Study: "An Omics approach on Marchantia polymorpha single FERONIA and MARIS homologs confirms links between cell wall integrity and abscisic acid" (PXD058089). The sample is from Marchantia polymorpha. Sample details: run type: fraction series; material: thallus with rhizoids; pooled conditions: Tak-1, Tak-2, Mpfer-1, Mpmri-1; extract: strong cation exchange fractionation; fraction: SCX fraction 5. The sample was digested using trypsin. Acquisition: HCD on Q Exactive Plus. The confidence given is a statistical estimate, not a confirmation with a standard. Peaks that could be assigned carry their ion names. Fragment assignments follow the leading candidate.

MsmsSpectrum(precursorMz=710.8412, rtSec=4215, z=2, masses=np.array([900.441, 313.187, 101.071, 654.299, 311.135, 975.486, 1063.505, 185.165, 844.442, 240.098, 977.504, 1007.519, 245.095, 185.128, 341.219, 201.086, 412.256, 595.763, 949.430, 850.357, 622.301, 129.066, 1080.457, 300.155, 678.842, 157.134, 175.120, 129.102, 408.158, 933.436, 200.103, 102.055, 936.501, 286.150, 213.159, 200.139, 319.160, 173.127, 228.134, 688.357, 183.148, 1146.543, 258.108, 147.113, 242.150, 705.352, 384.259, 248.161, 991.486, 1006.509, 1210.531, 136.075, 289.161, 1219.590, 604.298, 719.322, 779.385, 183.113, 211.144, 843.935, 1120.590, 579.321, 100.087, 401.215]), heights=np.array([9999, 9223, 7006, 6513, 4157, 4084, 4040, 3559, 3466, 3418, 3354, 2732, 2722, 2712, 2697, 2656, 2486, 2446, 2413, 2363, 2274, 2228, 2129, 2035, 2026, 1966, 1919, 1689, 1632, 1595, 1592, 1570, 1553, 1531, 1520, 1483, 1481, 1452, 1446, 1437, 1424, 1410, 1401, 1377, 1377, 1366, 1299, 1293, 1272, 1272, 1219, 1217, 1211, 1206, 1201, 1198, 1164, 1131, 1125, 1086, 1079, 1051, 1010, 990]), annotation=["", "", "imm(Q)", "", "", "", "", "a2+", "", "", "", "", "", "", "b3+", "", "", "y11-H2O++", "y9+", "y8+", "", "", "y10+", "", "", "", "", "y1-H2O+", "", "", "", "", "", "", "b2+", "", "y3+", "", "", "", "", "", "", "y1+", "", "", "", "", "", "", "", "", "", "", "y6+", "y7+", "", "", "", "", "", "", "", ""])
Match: VIQMVMDDAVDGK (99%)
Modifications: none; Intensity explained: 21%; Cleavages seen: 8 of 12; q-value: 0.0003; Precursor neutral mass: 1419.668 Da